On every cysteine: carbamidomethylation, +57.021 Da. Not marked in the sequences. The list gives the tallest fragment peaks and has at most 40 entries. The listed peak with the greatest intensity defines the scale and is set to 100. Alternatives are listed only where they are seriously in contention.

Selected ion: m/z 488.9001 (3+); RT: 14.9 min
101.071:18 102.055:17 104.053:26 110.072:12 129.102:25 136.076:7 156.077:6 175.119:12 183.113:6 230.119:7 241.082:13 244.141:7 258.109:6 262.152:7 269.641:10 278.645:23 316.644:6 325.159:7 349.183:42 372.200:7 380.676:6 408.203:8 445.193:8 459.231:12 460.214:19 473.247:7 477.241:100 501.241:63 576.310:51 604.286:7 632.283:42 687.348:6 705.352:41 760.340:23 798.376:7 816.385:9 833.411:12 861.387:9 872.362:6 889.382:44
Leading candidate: SRQEMQEVQSSR - firm, 99%
Calculated mass: 1463.6787 Da
Intensity explained: 85%
Bonds covered: 10 of 11
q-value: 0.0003
Protein match: Heterogeneous nuclear ribonucleoproteins A2/B1 (HNRNPA2B1, P22626)
Location: 189-200
Taxon: Homo sapiens
Precursor neutral mass: 1463.678 Da
Specificity: one end was not made by the enzyme
Order not fixed by the main ion series: S1-R2
Matched peaks:
- y4, 477.241
- b4, 501.241
- y5, 576.310
- b7, 889.382
- y3, 349.183
- b5, 632.283
- y6, 705.352
- imm. M, 104.053
- b6, 760.340
- y4-17, 460.214
- imm. Q, 101.071
- imm. E, 102.055
- y7, 833.411
- y1, 175.119
- y4-18, 459.231
- y7-17, 816.385
- a7, 861.387
- b7^2, 445.193
- y7-18^2, 408.203
- b3, 372.200
- a5, 604.286
- a4, 473.247
- b2, 244.141
- y4-18^2, 230.119
- y2, 262.152
- y6-18, 687.348
- b7-17, 872.362
- b5^2, 316.644
- b6^2, 380.676
- internal-QE, 258.109

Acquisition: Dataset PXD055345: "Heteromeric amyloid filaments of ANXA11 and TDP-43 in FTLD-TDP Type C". The sample was taken from Homo sapiens. Enzyme: chymotrypsin. Mass spectrometer: Q Exactive Plus. Fragmentation method: HCD.